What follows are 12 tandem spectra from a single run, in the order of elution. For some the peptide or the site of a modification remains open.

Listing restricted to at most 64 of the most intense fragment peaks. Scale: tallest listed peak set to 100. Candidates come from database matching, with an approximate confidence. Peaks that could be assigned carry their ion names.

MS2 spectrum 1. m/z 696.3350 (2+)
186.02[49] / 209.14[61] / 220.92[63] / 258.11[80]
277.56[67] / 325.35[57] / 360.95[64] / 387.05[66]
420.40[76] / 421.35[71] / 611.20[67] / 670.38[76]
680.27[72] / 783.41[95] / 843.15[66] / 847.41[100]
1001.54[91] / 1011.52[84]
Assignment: no peptide assigned

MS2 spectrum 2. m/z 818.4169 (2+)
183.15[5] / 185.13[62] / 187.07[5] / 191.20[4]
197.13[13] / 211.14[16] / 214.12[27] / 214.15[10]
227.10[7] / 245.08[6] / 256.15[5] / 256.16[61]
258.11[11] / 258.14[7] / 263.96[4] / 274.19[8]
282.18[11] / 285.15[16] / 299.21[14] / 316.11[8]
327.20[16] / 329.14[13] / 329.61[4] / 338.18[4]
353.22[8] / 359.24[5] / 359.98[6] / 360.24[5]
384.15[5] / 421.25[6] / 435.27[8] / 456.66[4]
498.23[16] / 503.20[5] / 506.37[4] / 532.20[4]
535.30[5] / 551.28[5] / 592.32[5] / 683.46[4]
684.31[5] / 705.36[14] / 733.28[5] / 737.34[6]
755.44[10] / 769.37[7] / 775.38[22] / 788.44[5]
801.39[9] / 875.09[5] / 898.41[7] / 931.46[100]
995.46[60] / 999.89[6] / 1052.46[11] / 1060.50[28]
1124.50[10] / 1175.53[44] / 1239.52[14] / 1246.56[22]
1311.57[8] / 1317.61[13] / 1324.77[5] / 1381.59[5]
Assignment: unknown
Several fragments fit a peptide of similar m/z: LAAAADEPESM(ox)NFVR, 2+, precursor 818.89. Ions: b2 185.13, b3 256.16, y2 274.19, b4 327.20, y3 421.25, y4 535.30, y6 769.37, y7 898.41, y8 995.46

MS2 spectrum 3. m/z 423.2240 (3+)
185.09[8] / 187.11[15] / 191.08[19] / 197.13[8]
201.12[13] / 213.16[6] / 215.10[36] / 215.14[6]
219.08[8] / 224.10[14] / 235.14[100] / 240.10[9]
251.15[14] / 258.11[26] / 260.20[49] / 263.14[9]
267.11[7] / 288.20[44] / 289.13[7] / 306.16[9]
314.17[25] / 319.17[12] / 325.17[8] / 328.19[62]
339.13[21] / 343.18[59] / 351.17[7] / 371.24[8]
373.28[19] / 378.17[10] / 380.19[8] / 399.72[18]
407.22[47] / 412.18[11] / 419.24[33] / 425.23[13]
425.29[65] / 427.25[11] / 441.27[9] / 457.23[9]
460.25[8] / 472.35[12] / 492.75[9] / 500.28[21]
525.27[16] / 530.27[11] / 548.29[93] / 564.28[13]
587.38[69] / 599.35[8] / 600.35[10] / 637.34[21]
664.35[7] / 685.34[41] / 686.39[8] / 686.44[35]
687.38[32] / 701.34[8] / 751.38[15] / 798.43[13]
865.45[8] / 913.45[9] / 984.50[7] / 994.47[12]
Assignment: unassigned

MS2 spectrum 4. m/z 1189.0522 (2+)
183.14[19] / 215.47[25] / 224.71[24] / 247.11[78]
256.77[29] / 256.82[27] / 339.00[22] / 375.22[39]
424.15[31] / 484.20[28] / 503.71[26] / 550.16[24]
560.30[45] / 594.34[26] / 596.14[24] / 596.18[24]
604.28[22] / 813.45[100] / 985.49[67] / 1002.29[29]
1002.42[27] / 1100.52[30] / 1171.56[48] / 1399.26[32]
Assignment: unknown

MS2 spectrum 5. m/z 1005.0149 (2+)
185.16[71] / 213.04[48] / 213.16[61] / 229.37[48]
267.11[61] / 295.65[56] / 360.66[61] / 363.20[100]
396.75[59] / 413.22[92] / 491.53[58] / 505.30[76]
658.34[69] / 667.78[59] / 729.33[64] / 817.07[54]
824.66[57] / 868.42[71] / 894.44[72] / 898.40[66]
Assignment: no reliable match

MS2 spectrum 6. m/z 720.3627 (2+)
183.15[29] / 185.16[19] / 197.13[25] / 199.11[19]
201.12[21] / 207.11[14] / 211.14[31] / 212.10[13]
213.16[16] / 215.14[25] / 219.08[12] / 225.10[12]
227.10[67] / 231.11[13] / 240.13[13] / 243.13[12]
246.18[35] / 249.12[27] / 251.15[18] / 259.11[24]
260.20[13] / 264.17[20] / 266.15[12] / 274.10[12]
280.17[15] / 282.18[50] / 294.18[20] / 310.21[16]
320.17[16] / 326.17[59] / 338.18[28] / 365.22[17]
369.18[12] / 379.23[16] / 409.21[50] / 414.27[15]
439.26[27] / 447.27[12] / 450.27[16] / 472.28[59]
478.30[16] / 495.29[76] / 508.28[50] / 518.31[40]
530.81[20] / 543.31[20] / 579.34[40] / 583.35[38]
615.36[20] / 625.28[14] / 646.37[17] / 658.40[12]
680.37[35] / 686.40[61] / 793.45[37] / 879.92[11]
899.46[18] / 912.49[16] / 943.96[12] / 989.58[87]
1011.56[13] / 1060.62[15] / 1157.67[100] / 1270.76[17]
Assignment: not identified

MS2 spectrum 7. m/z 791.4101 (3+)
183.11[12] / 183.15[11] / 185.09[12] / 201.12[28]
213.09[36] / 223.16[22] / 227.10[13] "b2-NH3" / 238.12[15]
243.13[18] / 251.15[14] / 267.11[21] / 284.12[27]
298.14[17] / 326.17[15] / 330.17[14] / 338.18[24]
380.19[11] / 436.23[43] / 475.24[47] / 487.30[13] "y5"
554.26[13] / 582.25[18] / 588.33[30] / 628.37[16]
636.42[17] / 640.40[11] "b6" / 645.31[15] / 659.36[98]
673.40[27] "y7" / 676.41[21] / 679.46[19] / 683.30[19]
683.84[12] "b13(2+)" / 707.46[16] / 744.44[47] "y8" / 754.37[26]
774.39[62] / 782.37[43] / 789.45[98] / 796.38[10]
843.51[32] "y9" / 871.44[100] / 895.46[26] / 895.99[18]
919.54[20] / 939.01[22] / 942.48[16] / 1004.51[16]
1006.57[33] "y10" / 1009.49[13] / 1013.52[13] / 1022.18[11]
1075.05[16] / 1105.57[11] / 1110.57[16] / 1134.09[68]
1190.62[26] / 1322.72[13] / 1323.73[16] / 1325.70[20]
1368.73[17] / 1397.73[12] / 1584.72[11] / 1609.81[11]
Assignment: KDLGLISM(ox)SYGNAYVASVALGAR
Match probability: 0.90
Mass error: -5.1 ppm | Intensity explained: 12%

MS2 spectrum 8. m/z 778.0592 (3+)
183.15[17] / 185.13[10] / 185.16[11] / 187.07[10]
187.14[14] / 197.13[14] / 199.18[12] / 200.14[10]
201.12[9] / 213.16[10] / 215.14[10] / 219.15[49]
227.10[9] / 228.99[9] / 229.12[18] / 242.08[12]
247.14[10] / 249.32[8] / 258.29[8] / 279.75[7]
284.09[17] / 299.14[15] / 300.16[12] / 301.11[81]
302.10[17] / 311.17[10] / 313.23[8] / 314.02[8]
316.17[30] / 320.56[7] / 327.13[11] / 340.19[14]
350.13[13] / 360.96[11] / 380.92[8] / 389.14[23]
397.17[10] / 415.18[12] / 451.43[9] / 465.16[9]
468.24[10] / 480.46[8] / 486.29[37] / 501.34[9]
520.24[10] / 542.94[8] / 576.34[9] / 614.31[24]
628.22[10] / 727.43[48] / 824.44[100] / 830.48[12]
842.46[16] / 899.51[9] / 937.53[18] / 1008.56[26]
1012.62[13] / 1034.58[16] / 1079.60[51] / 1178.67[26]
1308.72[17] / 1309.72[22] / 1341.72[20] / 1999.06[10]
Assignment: not identified

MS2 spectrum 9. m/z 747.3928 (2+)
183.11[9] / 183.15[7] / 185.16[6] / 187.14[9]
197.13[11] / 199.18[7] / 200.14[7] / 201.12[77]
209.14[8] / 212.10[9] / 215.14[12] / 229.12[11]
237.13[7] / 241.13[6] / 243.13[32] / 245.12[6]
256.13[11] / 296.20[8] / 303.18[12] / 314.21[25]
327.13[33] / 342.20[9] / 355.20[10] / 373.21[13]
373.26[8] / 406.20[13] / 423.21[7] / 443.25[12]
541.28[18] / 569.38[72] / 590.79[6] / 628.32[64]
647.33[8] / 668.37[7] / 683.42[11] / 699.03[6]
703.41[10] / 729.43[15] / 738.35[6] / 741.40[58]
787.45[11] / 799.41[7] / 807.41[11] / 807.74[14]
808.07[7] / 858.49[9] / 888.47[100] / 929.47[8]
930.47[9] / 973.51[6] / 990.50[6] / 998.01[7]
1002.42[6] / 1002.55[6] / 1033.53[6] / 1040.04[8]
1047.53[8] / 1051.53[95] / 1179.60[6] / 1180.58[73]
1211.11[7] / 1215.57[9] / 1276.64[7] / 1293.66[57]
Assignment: no peptide assigned

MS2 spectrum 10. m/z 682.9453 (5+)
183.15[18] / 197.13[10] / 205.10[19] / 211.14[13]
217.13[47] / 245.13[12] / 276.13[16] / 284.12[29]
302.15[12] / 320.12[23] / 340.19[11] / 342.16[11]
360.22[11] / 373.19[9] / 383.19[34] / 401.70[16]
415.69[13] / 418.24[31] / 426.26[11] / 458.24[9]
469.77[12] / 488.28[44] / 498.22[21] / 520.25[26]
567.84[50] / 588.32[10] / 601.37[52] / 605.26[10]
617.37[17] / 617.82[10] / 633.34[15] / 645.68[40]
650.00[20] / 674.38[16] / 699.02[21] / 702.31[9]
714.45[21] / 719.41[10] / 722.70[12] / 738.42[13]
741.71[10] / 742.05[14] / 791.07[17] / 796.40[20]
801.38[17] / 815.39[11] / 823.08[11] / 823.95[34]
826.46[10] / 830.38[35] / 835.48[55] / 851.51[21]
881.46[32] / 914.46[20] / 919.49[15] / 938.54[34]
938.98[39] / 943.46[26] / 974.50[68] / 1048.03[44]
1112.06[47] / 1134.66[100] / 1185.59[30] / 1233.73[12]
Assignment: unknown
Several fragments fit a peptide of similar m/z: LPGIDHYFPFGAFADDALDRNELPHIALER, 5+, precursor 682.75. Ions: b2 211.14, y4 488.28, y5 601.37, b6 633.34, y6 738.42, b7 796.40, y7 835.48, b8 943.46

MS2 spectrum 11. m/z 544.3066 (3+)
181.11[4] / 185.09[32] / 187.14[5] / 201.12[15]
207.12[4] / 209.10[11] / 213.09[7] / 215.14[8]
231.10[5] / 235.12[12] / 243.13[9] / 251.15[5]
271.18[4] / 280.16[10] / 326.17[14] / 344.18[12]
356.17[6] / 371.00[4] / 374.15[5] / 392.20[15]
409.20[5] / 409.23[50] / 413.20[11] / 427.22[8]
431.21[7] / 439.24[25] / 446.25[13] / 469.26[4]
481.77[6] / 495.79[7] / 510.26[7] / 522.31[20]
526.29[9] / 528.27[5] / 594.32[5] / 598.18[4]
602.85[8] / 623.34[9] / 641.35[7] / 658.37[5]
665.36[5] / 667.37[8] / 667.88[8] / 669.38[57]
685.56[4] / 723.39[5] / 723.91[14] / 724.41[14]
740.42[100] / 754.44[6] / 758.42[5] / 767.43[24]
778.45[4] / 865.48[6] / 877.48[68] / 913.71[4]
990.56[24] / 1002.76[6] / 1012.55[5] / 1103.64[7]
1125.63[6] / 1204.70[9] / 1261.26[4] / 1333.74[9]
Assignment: no reliable match

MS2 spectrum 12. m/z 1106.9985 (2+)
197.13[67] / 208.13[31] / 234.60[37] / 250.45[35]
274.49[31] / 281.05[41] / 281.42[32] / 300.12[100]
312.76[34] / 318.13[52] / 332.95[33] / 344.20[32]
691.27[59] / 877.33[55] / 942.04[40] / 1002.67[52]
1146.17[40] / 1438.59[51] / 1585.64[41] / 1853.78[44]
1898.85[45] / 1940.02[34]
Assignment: none found

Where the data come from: This sample is of Chlorobaculum tepidum TLS origin. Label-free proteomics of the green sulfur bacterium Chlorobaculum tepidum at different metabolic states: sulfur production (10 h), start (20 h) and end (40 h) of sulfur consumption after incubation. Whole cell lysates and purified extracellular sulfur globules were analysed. Protease used: trypsin. Fragmentation technique: HCD.